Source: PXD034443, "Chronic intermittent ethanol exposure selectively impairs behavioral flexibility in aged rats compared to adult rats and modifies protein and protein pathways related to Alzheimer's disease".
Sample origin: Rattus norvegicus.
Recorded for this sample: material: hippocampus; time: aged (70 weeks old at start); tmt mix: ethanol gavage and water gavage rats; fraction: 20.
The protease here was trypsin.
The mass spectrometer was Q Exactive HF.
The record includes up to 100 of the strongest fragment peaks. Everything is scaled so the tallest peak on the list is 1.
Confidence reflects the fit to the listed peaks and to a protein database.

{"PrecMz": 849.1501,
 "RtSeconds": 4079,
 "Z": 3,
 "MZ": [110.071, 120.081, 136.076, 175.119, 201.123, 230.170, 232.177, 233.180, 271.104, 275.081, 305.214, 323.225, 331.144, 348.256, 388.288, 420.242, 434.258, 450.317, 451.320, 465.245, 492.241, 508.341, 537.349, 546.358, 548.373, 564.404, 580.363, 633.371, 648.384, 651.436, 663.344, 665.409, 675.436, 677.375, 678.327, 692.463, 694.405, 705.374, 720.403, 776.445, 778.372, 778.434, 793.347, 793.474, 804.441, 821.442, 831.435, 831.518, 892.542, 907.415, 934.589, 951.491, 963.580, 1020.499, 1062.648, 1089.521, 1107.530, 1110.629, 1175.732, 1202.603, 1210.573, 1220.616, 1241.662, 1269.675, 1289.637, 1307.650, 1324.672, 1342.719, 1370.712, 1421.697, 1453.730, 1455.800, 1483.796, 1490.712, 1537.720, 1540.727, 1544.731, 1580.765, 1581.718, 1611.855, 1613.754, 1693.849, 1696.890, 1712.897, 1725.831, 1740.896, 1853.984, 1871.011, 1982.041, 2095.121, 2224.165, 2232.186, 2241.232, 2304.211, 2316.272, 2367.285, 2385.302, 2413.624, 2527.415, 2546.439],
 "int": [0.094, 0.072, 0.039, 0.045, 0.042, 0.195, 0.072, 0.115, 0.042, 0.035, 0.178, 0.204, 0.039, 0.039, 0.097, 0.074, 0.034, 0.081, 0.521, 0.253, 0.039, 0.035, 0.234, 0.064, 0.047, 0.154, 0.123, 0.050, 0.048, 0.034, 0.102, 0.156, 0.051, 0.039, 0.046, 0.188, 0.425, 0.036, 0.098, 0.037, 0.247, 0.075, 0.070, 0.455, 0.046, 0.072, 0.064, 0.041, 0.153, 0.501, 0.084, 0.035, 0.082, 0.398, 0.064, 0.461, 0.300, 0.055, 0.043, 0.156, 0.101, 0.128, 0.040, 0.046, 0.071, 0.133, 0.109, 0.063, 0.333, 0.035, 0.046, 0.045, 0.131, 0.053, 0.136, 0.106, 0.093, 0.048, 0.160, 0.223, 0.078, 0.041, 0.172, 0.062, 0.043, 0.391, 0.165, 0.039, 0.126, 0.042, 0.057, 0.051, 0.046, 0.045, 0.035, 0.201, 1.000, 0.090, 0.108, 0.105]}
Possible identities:
  (tmtpro)-DEEK(tmtpro)MELQEIQLK(tmtpro) (0.55)
  (tmtpro)-DEEK(tmtpro)MEIQEIQLK(tmtpro) (0.40)
The I/L forms fit the peaks equally well.
Peaks accounted for for the leading candidate: 451.320 -> y1, 564.404 -> y2, 692.463 -> y3, 934.589 -> y5, 1062.648 -> y6, 1175.732 -> y7, 420.242 -> b1, 678.327 -> b3, 1110.629 -> b4, 1241.662 -> b5, 1370.712 -> b6, 1483.796 -> b7, 1611.855 -> b8, 1740.896 -> b9, 1853.984 -> b10, 1982.041 -> b11, 2095.121 -> b12, 675.436 -> y3-NH3, 1342.719 -> a6, 1455.800 -> a7, 1712.897 -> a9, 305.214 -> intact tag
Another precursor seems to contribute: (tmtpro)-C(cam)PTDELSLSNC(cam)AVVNEK(tmtpro) [z=3] - 580.363 -> y2, 663.344 -> b3, 694.405 -> y3, 778.372 -> b4, 793.474 -> y4, 892.542 -> y5, 907.415 -> b5, 963.580 -> y6, 1020.499 -> b6, 1107.530 -> b7, 1220.616 -> b8, 1307.650 -> b9, 1421.697 -> b10, 1581.718 -> b11